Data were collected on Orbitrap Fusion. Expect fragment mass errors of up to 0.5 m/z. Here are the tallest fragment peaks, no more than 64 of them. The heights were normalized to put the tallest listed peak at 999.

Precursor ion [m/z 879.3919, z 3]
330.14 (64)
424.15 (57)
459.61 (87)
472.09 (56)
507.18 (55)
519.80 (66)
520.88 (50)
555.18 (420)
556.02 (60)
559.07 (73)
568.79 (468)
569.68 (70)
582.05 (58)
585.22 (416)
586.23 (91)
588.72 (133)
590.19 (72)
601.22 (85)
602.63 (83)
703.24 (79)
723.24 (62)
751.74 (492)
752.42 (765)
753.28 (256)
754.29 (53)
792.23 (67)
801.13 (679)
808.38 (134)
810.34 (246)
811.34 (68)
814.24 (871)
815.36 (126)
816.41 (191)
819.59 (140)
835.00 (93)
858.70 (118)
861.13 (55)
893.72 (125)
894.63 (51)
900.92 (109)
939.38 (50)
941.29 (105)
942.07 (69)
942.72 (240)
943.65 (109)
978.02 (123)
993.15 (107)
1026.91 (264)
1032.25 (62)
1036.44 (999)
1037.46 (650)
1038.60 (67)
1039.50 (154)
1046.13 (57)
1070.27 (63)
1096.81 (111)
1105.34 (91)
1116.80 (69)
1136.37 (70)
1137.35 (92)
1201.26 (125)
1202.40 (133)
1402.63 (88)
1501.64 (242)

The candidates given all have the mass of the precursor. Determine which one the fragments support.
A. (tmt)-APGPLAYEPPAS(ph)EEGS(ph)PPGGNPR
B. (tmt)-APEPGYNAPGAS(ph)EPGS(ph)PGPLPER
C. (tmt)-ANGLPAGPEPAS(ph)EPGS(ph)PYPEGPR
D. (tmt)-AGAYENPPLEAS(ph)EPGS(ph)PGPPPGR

C, that is, (tmt)-ANGLPAGPEPAS(ph)EPGS(ph)PYPEGPR.

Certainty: near certain, 99%
Fragment assignments: 1036.44 (b9), 752.42 (y13++), 801.13 (y14++), 1037.46 (b9 iso1), 751.74 (y14-H3PO4++), 568.79 (y10++), 555.18 (y5), 585.22 (b4), 1026.91 (y19++), 810.34 (b7), 942.72 (y17++), 816.41 (y15-H3PO4++), 1039.50 (y9), 893.72 (y17-H3PO4++), 978.02 (y18++), 941.29 (y9-H3PO4), 1105.34 (b20-H3PO4++), 586.23 (b4 iso1), 1402.63 (b13-H3PO4), 602.63 (b11++), 703.24 (y13-H3PO4++), 1136.37 (y10), 811.34 (b7 iso1), 519.80 (y10-H3PO4++), 1032.25 (b18-H2O++), 556.02 (y5 iso1), 472.09 (b3)